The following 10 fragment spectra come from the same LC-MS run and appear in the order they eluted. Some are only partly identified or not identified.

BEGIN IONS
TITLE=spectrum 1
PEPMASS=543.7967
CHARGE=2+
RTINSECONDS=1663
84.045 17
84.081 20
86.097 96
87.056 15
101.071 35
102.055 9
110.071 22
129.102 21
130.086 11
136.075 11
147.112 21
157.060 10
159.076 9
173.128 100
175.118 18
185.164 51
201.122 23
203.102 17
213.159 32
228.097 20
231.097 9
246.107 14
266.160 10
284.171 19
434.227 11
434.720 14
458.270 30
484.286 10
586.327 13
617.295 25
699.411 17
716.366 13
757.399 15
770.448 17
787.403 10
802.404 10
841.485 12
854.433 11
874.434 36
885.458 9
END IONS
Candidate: SSAAALQPVSR
Certainty: 99%
PTMs: none | Chemical formula: C45H79N15O16 | From protein: Polymerase (DNA-directed), delta interacting protein 3 (poldip3, A0A671UKT3)
Fragment annotation:
| m/z | ion |
|---|---|
| 86.10 | L/I immonium |
| 101.07 | Q immonium |
| 458.27 | y_4 |
| 228.10 | b_3-H2O |
| 175.12 | y_1 |
| 84.05 | Q-NH3 immonium |
| 699.41 | y_6 |
| 770.45 | y_7 |
| 246.11 | b_3 |
| 586.33 | y_5 |
| 841.49 | y_8 |
| 157.06 | b_2-H2O |

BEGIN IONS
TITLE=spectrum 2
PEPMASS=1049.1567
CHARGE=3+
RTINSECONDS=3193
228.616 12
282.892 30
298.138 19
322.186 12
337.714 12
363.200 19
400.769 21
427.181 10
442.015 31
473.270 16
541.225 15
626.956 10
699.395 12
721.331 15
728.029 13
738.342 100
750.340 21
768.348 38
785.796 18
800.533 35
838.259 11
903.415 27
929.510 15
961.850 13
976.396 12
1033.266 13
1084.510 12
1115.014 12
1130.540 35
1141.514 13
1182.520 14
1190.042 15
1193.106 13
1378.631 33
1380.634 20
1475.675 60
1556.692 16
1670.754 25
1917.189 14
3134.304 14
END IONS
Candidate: AHLSEETPPPAPAEENPPVNEEATESSSTK
Certainty: 60%
Fragment annotation:
| m/z | ion |
|---|---|
| 738.34 | y_14²⁺ |
| 1475.68 | y_14 |
| 768.35 | b_7 |
| 1130.54 | b_11 |
| 1378.63 | y_13 |
| 1670.75 | b_16 |
| 750.34 | b_7-H2O |
| 363.20 | int(PPPA) |
| 298.14 | int(PAE) |
| 721.33 | y_7-H2O |
| 541.23 | int(PAEEN) |
| 322.19 | b_3 |
| 427.18 | int(PAEE) |

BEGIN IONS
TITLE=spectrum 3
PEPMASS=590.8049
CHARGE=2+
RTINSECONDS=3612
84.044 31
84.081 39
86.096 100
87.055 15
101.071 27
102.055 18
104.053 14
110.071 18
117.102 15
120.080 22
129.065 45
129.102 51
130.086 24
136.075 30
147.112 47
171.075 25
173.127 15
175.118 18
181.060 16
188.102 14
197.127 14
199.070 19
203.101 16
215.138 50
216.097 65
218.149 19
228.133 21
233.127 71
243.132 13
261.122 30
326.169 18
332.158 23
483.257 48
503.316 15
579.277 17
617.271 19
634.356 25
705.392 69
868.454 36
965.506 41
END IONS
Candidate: TNPYAMATIAK
Certainty: 99%
PTMs: none | Chemical formula: C52H85N13O16S
Fragment annotation:
| m/z | ion |
|---|---|
| 86.10 | L/I immonium |
| 233.13 | int(PY-CO) |
| 705.39 | y_7 |
| 216.10 | b_2 |
| 129.10 | y_1-H2O |
| 215.14 | int(TI) |
| 483.26 | y_9²⁺ |
| 147.11 | y_1 |
| 965.51 | y_9 |
| 84.08 | K-NH3 immonium |
| 868.45 | y_8 |
| 136.08 | Y immonium |
| 261.12 | int(PY) |
| 634.36 | y_6 |
| 130.09 | y_1-NH3 |
| 332.16 | int(PYA) |
| 199.07 | b_2-NH3 |
| 218.15 | y_2 |
| 503.32 | y_5 |
| 87.06 | N immonium |
| 197.13 | int(TI-H2O) |
| 104.05 | M immonium |
| 188.10 | a_2 |

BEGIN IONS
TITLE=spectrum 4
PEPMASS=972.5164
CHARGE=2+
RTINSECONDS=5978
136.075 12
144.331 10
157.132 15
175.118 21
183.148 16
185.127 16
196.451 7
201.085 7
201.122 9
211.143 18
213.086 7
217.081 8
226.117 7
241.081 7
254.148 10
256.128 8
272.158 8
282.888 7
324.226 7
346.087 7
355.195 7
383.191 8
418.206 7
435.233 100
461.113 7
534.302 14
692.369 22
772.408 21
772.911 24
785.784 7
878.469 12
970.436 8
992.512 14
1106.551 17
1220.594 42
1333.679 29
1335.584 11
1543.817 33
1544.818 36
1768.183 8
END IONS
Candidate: ALSEPLLNNNSVSAVPYR
Certainty: 99%
PTMs: none | Chemical formula: C85H138N24O28 | From protein: BAR/IMD domain-containing adapter protein 2-like 1 (BAIAP2L1, A0A671XGS5)
Fragment annotation:
| m/z | ion |
|---|---|
| 435.23 | y_3 |
| 1220.59 | y_11 |
| 1544.82 | y_14 iso1 |
| 1543.82 | y_14 |
| 1333.68 | y_12 |
| 772.91 | y_14²⁺ iso1 |
| 692.37 | y_6 |
| 175.12 | y_1 |
| 772.41 | y_14²⁺ |
| 211.14 | int(PL) |
| 1106.55 | y_10 |
| 185.13 | b_2 |
| 183.15 | int(PL-CO) |
| 157.13 | a_2 |
| 992.51 | y_9 |
| 534.30 | y_4 |
| 878.47 | y_8 |
| 136.08 | Y immonium |
| 254.15 | b_3-H2O |
| 201.12 | int(LS) |
| 217.08 | int(SE) |
| 272.16 | b_3 |
| 383.19 | b_4-H2O |
| 324.23 | int(PLL) |
| 355.20 | int(SAVP) |
| 418.21 | y_3-NH3 |

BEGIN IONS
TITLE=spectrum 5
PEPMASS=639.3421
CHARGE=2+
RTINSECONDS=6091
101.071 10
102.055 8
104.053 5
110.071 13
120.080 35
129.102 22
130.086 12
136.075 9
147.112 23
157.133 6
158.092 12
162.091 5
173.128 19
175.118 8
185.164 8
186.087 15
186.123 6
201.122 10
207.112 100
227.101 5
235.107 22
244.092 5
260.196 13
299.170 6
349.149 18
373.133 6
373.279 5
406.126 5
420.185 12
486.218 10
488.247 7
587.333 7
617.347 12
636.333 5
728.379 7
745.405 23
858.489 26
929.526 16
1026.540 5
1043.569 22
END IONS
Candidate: SFNALQDEILK
Certainty: 99%
PTMs: none | Chemical formula: C57H92N14O19 | From protein: N-myc-interactor-like (nmi, A0A671VCG4)
Fragment annotation:
| m/z | ion |
|---|---|
| 207.11 | a_2 |
| 120.08 | F immonium |
| 858.49 | y_7 |
| 147.11 | y_1 |
| 745.41 | y_6 |
| 235.11 | b_2 |
| 129.10 | y_1-H2O |
| 1043.57 | y_9 |
| 349.15 | b_3 |
| 929.53 | y_8 |
| 186.09 | int(NA) |
| 260.20 | y_2 |
| 158.09 | int(NA-CO) |
| 130.09 | y_1-NH3 |
| 420.19 | b_4 |
| 617.35 | y_5 |
| 101.07 | Q immonium |
| 486.22 | int(LQDE) |
| 102.06 | E immonium |
| 728.38 | y_6-NH3 |
| 373.13 | int(QDE) |
| 299.17 | int(NAL) |
| 1026.54 | y_9-NH3 |
| 244.09 | int(QD) |
| 373.28 | y_3 |

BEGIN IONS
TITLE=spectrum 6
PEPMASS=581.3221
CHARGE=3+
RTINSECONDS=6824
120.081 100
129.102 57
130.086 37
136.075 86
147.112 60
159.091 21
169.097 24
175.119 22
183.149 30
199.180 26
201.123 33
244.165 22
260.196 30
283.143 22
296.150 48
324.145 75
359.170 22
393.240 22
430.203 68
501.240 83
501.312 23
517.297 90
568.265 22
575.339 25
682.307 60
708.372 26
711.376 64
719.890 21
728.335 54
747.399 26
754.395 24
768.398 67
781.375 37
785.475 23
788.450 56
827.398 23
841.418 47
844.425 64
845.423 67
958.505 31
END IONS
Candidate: LSDHFQLLSALPATTK
Certainty: 90%
PTMs: none | Chemical formula: C79H128N20O24 | From protein: Gasdermin Eb (GSDME, A0A671UVK0)
Fragment annotation:
| m/z | ion |
|---|---|
| 120.08 | F immonium |
| 517.30 | y_5 |
| 147.11 | y_1 |
| 129.10 | y_1-H2O |
| 788.45 | y_8 |
| 728.34 | b_6 |
| 841.42 | b_7 |
| 130.09 | y_1-NH3 |
| 201.12 | b_2 |
Probable co-eluting peptide: HWPFNVINDNTRPK [z=3] - y_2 244.17, b_2 324.15, y_4 501.31, b_4 568.27, b_5 682.31, b_6 781.38, y_7 844.43

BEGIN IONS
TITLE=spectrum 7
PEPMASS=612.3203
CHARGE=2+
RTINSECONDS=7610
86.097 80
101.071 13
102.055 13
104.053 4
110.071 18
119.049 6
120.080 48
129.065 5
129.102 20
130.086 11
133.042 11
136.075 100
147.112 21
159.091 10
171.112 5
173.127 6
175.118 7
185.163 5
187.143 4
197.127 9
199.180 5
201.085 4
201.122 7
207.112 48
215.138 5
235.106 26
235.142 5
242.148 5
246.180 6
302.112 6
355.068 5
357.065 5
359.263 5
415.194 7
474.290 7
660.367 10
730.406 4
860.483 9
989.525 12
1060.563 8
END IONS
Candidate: YAESLWDIVK
Certainty: 99%
PTMs: none | Chemical formula: C58H86N12O17 | From protein: Sulfide:quinone oxidoreductase, mitochondrial (SQOR, A0A671WFM4)
Fragment annotation:
| m/z | ion |
|---|---|
| 136.08 | Y immonium |
| 86.10 | L/I immonium |
| 207.11 | a_2 |
| 235.11 | b_2 |
| 147.11 | y_1 |
| 129.10 | y_1-H2O |
| 102.06 | E immonium |
| 989.53 | y_8 |
| 130.09 | y_1-NH3 |
| 159.09 | W immonium |
| 660.37 | y_5 |
| 860.48 | y_7 |
| 1060.56 | y_9 |
| 201.12 | int(SL) |
| 415.19 | int(LWD) |
| 474.29 | y_4 |
| 302.11 | int(WD) |
| 246.18 | y_2 |
| 173.13 | int(SL-CO) |
| 359.26 | y_3 |
| 201.09 | int(AE) |

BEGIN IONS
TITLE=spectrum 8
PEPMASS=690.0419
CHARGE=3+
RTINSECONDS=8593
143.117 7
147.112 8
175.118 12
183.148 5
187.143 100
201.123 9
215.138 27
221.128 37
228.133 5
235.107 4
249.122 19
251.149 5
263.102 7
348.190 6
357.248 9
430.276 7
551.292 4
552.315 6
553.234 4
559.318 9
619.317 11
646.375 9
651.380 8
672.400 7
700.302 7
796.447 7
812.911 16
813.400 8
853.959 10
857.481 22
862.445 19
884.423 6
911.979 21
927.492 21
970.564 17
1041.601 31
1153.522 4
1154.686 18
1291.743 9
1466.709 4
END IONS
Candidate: TLFDAASAHLALGQLELAAR
Certainty: 99%
PTMs: none | Chemical formula: C92H150N26O28 | From protein: NADPH oxidase activator 1 (A0A671WS66)
Fragment annotation:
| m/z | ion |
|---|---|
| 187.14 | a_2 |
| 1041.60 | y_10 |
| 215.14 | b_2 |
| 857.48 | y_8 |
| 911.98 | b_18²⁺ |
| 927.49 | y_18²⁺ |
| 1154.69 | y_11 |
| 970.56 | y_9 |
| 175.12 | y_1 |
| 853.96 | y_17²⁺ |
| 646.38 | y_12²⁺ |
| 1291.74 | y_12 |
| 559.32 | y_5 |
| 430.28 | y_4 |
| 796.45 | y_16²⁺ |
| 672.40 | y_6 |
| 263.10 | int(FD) |
| 251.15 | int(HL) |
| 235.11 | int(FD-CO) |

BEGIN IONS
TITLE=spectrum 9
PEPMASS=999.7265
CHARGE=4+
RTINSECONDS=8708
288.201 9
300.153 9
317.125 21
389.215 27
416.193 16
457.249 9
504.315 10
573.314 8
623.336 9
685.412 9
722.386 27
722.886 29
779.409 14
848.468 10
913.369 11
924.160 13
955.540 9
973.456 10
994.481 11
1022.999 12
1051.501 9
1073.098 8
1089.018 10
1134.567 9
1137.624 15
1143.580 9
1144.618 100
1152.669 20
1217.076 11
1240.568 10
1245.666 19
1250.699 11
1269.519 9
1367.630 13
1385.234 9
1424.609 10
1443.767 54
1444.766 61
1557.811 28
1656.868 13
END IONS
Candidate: FLQMC[+57.0215]DSKEEGVDGDNVNMAVVNPTTPAQYFHLLR
Certainty: 90%
PTMs: carbamidomethylation on C5 | Chemical formula: C173H267N47O56S3 | From protein: 2-oxoadipate dehydrogenase complex component E1 (DHTKD1, A0A671UZF0)
Fragment annotation:
| m/z | ion |
|---|---|
| 1144.62 | y_9 |
| 1444.77 | y_12 iso1 |
| 1443.77 | y_12 |
| 722.89 | y_12²⁺ iso1 |
| 1557.81 | y_13 |
| 389.22 | b_3 |
| 722.39 | y_12²⁺ |
| 317.13 | int(NMA) |
| 1245.67 | y_10 |
| 416.19 | int(VNMA) |
| 779.41 | y_13²⁺ |
| 1656.87 | y_14 |
| 913.37 | b_16²⁺ |
| 1424.61 | b_12 |
| 848.47 | y_6 |
| 623.34 | y_10²⁺ |
| 1134.57 | y_20-NH3²⁺ |
| 685.41 | y_5 |
| 288.20 | y_2 |
| 300.15 | int(PTT) |

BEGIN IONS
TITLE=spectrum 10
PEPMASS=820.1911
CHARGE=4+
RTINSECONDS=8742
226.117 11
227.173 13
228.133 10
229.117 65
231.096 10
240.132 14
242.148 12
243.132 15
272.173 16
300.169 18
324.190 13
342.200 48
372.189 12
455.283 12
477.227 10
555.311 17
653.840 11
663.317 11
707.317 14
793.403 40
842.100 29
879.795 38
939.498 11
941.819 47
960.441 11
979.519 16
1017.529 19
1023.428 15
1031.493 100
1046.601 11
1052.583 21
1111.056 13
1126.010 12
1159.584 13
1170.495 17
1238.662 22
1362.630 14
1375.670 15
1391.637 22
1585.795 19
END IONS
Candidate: EVLLWLFRPPLQAEPLSEKPNLTEGSGEK
Certainty: 90%
PTMs: none | Chemical formula: C150H237N37O45 | From protein: Phosphoribosylformylglycinamidine synthase (PFAS, A0A671VX58)
Fragment annotation:
| m/z | ion |
|---|---|
| 1031.49 | y_10 |
| 229.12 | b_2 |
| 342.20 | b_3 |
| 941.82 | y_25³⁺ |
| 793.40 | y_15²⁺ |
| 879.80 | y_24³⁺ |
| 842.10 | y_23³⁺ |
| 1585.80 | y_15 |
| 300.17 | int(LW) |
| 555.31 | int(PLSEK) |
| 979.52 | y_26³⁺ |
| 272.17 | int(LW-CO) |
| 1375.67 | y_13 |
| 707.32 | y_7 |
| 1159.58 | y_11 |
| 227.17 | int(LL) |
| 1111.06 | y_21²⁺ |
| 324.19 | b_3-H2O |
| 455.28 | b_4 |
| 242.15 | int(LQ) |
| 228.13 | int(NL) |
| 231.10 | int(TE) |
| 477.23 | y_5 |

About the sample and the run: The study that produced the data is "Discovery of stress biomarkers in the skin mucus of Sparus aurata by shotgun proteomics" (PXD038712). The analysed material came from Sparus aurata. Experimental condition: material: skin mucus; treatment: hypoxia. The proteins were cleaved with trypsin. Data were collected on Q Exactive.